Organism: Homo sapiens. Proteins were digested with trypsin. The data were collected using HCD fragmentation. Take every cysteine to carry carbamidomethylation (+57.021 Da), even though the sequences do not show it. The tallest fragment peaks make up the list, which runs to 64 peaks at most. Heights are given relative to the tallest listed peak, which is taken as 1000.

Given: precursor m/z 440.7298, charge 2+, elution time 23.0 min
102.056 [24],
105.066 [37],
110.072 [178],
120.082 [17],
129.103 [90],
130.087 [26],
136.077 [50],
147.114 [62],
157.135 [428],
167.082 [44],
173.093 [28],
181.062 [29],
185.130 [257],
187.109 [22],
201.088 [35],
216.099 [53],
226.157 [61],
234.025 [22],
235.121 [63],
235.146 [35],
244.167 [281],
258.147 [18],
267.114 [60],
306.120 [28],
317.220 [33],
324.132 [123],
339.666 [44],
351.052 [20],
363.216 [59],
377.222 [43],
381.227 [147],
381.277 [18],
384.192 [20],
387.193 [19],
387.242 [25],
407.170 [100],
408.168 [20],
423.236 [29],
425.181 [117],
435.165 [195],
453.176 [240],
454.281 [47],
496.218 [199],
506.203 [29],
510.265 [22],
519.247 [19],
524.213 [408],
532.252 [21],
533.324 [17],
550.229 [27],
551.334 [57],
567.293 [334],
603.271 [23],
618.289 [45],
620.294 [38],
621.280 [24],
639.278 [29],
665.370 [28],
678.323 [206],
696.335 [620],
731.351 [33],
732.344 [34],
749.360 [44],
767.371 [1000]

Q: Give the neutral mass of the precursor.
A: 879.445 Da, where the mass equals 2 times (m/z − 1.00728).

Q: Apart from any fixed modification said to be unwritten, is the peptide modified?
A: No, none to report.

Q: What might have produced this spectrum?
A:
1) IAEGEHPK [firm]

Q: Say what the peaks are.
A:
  767.371 y7
  696.335 y6
  157.135 a2
  567.293 y5
  244.167 y2
  185.130 b2
  453.176 int EGEH
  678.323 y6-H2O
  110.072 immonium H
  381.227 y3
  324.132 int GEH
  129.103 y1-H2O
  235.121 int HP
  147.114 y1
  226.157 y2-H2O
  363.216 y3-H2O
  749.360 y7-H2O
  339.666 y6-H2O++
  201.088 int AE
  173.093 int AE-CO
  306.120 int GEH-H2O
  130.087 y1-NH3
  102.056 immonium E
  510.265 y4
  384.192 y7++

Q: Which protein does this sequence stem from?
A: Dolichyl-diphosphooligosaccharide--protein glycosyltransferase subunit STT3B (STT3B, Q8TCJ2), residues 681 to 688.

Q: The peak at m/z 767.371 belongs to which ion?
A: m/z 767.371 corresponds to y7, i.e. the last 7 residues (AEGEHPK), charge 1+.

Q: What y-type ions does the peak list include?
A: y1, y2, y3, y4, y5, y6 and y7.